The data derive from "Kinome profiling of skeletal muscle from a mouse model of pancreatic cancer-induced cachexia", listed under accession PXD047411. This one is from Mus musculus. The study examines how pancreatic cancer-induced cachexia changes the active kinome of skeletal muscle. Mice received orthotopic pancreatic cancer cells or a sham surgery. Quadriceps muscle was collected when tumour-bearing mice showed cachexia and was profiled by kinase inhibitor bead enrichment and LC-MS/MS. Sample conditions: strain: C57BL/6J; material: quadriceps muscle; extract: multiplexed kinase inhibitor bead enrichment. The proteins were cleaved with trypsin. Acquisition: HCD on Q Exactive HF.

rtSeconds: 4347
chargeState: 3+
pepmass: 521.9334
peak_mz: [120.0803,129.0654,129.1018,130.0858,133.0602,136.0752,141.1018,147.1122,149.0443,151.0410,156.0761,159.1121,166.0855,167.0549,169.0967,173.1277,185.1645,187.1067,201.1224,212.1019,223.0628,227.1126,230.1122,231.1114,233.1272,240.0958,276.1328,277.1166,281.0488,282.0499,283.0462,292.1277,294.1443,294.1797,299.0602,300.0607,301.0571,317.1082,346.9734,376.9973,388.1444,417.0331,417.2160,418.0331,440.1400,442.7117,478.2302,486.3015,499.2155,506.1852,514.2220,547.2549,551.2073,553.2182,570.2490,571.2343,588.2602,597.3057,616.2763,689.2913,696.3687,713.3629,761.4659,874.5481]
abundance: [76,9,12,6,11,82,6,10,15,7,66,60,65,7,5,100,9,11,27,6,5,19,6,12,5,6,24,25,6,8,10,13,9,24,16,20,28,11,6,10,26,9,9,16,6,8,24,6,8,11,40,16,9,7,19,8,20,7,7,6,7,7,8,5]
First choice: QELVNFHQDLLAH
How sure: likely, 70%
Peak labels: y1 at 156.0761; y2 at 227.1126; y6 at 696.3687; y7^2 at 417.2160; y10^2 at 597.3057; b2-H2O at 240.0958; b6-H2O at 713.3629; b9-H2O^2 at 547.2549; a2 at 230.1122; imm. F at 120.0803